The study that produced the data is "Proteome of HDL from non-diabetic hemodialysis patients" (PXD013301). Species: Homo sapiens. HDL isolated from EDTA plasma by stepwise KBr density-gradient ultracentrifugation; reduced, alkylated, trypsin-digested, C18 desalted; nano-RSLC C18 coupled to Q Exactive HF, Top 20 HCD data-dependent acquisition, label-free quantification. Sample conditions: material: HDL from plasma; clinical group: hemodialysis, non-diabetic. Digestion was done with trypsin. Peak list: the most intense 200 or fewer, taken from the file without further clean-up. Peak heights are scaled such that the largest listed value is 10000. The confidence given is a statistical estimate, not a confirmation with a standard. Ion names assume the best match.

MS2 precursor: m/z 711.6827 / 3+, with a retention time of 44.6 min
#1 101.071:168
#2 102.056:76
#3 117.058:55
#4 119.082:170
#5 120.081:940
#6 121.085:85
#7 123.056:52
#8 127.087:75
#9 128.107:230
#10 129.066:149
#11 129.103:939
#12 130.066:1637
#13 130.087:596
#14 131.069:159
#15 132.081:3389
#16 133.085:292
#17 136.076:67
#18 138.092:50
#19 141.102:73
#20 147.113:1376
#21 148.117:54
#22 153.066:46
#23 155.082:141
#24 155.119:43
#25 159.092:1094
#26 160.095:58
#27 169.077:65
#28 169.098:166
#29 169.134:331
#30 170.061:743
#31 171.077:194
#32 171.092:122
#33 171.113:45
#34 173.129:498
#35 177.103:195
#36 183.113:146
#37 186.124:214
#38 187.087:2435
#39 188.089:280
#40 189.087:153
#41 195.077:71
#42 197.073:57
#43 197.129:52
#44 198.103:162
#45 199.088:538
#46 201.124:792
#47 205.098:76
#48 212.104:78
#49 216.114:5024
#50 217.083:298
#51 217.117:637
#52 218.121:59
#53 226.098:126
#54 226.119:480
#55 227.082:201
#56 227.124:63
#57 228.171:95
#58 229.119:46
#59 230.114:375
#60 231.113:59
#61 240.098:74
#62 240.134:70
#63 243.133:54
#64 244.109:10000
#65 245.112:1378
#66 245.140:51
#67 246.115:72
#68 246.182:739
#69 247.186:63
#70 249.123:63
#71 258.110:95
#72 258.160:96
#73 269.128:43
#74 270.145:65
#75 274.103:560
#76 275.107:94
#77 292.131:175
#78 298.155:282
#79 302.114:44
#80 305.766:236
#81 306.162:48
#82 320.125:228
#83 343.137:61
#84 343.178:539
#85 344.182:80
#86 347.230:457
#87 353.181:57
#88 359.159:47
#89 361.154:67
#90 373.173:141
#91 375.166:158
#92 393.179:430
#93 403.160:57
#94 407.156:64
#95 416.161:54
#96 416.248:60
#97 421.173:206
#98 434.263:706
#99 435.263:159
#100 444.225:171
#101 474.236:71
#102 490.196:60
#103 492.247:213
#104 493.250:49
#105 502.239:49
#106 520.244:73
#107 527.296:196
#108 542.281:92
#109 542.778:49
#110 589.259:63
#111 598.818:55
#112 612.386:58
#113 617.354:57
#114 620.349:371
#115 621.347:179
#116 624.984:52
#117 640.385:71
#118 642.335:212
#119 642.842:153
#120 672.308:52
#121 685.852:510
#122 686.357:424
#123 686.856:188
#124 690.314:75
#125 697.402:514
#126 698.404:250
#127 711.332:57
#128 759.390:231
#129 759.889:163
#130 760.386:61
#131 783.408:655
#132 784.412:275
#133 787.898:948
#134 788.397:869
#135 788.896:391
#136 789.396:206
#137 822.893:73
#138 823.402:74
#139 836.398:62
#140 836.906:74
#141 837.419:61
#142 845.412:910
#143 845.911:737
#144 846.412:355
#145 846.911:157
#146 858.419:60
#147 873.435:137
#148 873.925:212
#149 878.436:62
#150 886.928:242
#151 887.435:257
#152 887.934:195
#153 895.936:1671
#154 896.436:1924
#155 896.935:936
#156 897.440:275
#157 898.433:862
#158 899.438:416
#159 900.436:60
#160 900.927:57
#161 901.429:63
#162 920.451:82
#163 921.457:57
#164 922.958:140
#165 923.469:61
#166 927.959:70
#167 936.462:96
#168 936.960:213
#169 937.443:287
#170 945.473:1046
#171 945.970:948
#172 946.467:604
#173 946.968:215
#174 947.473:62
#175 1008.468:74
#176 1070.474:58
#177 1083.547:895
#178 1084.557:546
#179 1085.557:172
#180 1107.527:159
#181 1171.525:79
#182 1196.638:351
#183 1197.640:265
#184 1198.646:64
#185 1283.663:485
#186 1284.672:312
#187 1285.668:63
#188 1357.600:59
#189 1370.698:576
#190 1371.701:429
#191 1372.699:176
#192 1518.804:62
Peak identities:
mz,ion
147.11,y1 +K
246.18,y2 +V
347.23,y3 +T
434.26,y4 +S
783.41,y6 +YW
898.43,y7 +D
1083.55,y8 +K(+57.02)
542.28,y8²⁺
1196.64,y9 +L
598.82,y9²⁺
1283.66,y10 +S
642.34,y10²⁺
1370.70,y11 +S
685.85,y11²⁺
759.39,y12²⁺ +F
787.90,y13²⁺ +G
845.41,y14²⁺ +D
895.94,y15²⁺ +T
945.47,y16²⁺ +V
244.11,b2 +GW
343.18,b3 +V
444.23,b4 +T
129.10,y1-H2O
130.09,y1-NH3
228.17,y2-H2O
416.25,y4-H2O
836.91,y14-NH3²⁺
886.93,y15-H2O²⁺
936.46,y16-H2O²⁺
936.96,y16-NH3²⁺
226.10,b2-H2O
216.11,a2
171.08,int ST-H2O
173.13,int VT-CO
177.10,int GF-CO
183.11,int VT-H2O
189.09,int ST
201.12,int VT
205.10,int GF
217.08,int TD
274.10,int TDG
292.13,int GFS
320.13,int DGF
373.17,int VTDG
375.17,int WST
407.16,int DGFS
421.17,int TDGF
474.24,int WSTV
120.08,Imm-F
136.08,Imm-Y
159.09,Imm-W
121.09,Imm-F 13C
148.12,y1 13C
160.10,Imm-W 13C
217.12,a2 13C
218.12,a2 13C2
245.11,b2 13C
246.12,b2 13C2
247.19,y2 13C
275.11,int TDG 13C
344.18,b3 13C
435.26,y4 13C
542.78,y8²⁺ 13C
642.84,y10²⁺ 13C
686.36,y11²⁺ 13C
686.86,y11²⁺ 13C2
759.89,y12²⁺ 13C
760.39,y12²⁺ 13C2
784.41,y6 13C
788.40,y13²⁺ 13C
788.90,y13²⁺ 13C2
789.40,y13²⁺ 13C3
845.91,y14²⁺ 13C
846.41,y14²⁺ 13C2
846.91,y14²⁺ 13C3
887.44,y15-H2O²⁺ 13C
887.93,y15-H2O²⁺ 13C2
896.44,y15²⁺ 13C
896.94,y15²⁺ 13C2
897.44,y15²⁺ 13C3
899.44,y7 13C
900.44,y7 13C2
945.97,y16²⁺ 13C
946.47,y16²⁺ 13C2
946.97,y16²⁺ 13C3
1084.56,y8 13C
1085.56,y8 13C2
1197.64,y9 13C
1198.65,y9 13C2
1284.67,y10 13C
1285.67,y10 13C2
1371.70,y11 13C
1372.70,y11 13C2
Match: GWVTDGFSSLK(+57.02)DYWSTVK
Estimated confidence: medium, 70%
Alternatives: something unlisted, very low, 30%